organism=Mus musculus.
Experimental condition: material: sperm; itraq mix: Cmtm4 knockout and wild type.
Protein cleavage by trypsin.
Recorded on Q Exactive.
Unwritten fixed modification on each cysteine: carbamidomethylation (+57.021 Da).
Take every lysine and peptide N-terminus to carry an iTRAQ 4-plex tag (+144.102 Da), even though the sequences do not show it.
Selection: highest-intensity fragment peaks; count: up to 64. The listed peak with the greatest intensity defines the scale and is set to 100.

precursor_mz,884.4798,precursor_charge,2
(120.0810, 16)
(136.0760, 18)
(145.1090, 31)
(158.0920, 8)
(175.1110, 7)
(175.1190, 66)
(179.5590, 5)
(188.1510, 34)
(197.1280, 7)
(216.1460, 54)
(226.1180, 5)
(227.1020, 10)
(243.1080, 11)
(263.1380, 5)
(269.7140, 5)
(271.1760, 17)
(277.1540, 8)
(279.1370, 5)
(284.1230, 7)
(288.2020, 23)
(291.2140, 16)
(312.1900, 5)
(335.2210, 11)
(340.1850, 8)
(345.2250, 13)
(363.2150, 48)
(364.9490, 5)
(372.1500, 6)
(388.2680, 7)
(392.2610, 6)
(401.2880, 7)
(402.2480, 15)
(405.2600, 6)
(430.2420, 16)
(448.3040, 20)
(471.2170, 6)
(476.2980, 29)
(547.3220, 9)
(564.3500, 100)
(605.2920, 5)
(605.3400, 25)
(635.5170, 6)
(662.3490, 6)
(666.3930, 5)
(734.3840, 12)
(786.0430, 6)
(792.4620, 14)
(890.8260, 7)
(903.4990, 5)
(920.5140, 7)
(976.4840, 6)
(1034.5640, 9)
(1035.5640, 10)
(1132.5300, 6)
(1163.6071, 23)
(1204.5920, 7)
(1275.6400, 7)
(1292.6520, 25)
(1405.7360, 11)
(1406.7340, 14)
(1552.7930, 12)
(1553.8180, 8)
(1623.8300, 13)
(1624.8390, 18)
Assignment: AFLEENQLDYIIR
Confidence in the match: 90%
Close rivals: none
Mods: only the fixed ones
Mass error: +7.1 ppm
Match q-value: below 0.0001
Organism: Mus musculus
Residues the ladder does not order: L8-D9
Fragment matches: 120.0810 is F immonium | 136.0760 is Y immonium | 145.1090 is whole tag | 158.0920 is y1-17 | 175.1190 is y1 | 188.1510 is a1 | 216.1460 is b1 | 243.1080 is int. NQ | 271.1760 is y2-17 | 277.1540 is int. YI | 288.2020 is y2 | 335.2210 is a2 | 363.2150 is b2 | 372.1500 is int. ENQ | 401.2880 is y3 | 448.3040 is a3 | 471.2170 is int. NQLD | 476.2980 is b3 | 547.3220 is y4-17 | 564.3500 is y4 | 605.3400 is b4 | 662.3490 is y5-17 | 734.3840 is b5 | 792.4620 is y6 | 903.4990 is y7-17 | 920.5140 is y7 | 976.4840 is b7 | 1034.5640 is y8 | 1035.5640 is y8 13C | 1163.6071 is y9 | 1204.5920 is b9 | 1292.6520 is y10 | 1405.7360 is y11 | 1406.7340 is y11 13C | 1552.7930 is y12